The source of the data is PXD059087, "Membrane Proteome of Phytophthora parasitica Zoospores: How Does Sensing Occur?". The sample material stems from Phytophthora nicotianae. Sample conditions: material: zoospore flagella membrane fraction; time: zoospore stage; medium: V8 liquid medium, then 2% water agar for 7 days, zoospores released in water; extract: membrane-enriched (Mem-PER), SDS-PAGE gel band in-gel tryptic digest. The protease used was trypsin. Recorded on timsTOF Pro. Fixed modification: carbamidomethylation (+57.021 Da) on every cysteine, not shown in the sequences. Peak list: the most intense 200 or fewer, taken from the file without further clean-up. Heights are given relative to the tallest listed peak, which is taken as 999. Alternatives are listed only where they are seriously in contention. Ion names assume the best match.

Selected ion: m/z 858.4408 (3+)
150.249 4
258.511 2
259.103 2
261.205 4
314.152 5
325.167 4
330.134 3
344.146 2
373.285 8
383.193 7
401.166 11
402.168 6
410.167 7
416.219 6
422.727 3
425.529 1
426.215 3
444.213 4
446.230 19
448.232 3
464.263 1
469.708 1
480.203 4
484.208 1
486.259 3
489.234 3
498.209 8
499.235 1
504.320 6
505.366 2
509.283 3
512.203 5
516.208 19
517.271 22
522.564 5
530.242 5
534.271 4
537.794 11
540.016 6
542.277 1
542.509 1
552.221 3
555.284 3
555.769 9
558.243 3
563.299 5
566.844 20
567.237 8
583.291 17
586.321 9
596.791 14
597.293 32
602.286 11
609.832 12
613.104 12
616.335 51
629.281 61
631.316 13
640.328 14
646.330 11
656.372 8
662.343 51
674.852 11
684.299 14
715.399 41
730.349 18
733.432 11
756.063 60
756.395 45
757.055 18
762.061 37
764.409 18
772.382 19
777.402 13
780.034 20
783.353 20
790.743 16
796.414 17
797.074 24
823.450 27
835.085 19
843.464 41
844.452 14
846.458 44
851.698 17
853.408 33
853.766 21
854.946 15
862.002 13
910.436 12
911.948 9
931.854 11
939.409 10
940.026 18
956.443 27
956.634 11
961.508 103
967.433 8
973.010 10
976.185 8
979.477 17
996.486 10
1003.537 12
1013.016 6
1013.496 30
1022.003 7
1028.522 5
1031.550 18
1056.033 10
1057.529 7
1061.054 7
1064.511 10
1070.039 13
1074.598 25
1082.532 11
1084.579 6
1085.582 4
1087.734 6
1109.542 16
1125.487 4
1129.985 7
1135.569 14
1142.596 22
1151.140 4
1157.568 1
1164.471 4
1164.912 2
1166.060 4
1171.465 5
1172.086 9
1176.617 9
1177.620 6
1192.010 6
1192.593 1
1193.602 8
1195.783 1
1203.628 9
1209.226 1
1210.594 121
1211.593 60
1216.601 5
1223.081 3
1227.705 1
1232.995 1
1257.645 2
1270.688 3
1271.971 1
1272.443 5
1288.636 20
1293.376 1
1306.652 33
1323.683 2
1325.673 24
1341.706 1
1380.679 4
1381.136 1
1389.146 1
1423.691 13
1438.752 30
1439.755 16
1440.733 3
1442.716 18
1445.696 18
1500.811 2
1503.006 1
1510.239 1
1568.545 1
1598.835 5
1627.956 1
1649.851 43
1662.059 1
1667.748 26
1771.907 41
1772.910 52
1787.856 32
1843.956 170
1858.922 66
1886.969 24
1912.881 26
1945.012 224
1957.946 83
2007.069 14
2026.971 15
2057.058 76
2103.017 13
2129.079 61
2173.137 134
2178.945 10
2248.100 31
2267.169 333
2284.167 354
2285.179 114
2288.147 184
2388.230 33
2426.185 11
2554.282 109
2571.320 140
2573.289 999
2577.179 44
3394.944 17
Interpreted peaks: y4 446.230, y5 +A 517.271, y6 +V 616.335, y7 +V 715.399, y9 +GA 843.464, y11 +TS 1031.550, y13 +AT 1203.628, y18 1772.910, y19 +A 1843.956, y20 +T 1945.012, y20++ 973.010, y22 +N(+0.98)L 2173.137, y23 +D 2288.147, y24+++ +V 796.414, b4 401.166, b6 +N(+0.98)L 629.281, b18 1787.856, b19 +A 1858.922, b20 +V 1957.946, b20++ 979.477, b21 +V 2057.058, b22++ +A 1064.511, y14-H2O++ 674.852, y16-H2O 1598.835, y23-H2O++ 1135.569, b8-H2O 783.353, b14-H2O 1423.691, b22-NH3++ 1056.033, p 2573.289, DVD internal 330.134, DN(+0.98)L internal 344.146, VAPD internal 383.193, b4 13C 402.168
What it could be:
1) ADVDN(+0.98)LTAGVIHYATTSGAVVAPDSK (highly likely, 85%)
Elemental formula: C111H177N29O41
Monoisotopic mass: 2572.2657 Da
Order not shown by the fragments: A1-D2, N5-L6, G9-Y13, A14-T15, T16-S17, P23-K26